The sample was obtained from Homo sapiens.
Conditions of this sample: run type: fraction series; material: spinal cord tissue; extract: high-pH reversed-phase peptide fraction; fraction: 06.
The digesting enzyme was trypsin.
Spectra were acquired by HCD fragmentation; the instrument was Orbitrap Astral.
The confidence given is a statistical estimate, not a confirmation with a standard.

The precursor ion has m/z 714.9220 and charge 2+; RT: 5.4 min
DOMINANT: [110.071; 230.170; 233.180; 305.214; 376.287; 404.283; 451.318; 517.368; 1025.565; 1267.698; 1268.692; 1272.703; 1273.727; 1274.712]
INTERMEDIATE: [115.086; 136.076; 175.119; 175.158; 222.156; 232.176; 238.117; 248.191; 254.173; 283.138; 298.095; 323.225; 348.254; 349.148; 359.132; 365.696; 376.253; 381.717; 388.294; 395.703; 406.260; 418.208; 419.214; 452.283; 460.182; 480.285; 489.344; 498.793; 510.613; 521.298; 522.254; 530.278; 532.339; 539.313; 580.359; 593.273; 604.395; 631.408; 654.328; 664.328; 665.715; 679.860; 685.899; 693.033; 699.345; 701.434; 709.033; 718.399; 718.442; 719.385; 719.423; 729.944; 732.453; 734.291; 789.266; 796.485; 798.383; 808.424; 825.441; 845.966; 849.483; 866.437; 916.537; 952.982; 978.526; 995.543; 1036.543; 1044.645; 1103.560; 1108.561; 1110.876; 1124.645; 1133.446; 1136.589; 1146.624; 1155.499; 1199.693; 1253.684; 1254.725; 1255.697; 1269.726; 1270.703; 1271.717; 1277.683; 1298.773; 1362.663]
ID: [+304.2071]-VLSNMEK[+304.2071]
Certainty: 98%
Mods: a TMTpro tag on the N-terminus and a TMTpro tag on K7
Theoretical neutral mass: 1427.8303 Da
Precursor error: -0.6 ppm
Explained intensity: 27%
Backbone bonds with an ion: 6 of 6
Cleavage: one end was not made by the enzyme
Order not shown by the fragments: none
Fragment ions: {"305.214": "cleaved tag", "376.287": "a1", "404.283": "b1", "451.318": "y1", "517.368": "b2", "580.359": "y2", "604.395": "b3", "718.442": "b4", "808.424": "y4-NH3", "825.441": "y4", "849.483": "b5", "978.526": "b6", "1025.565": "y6"}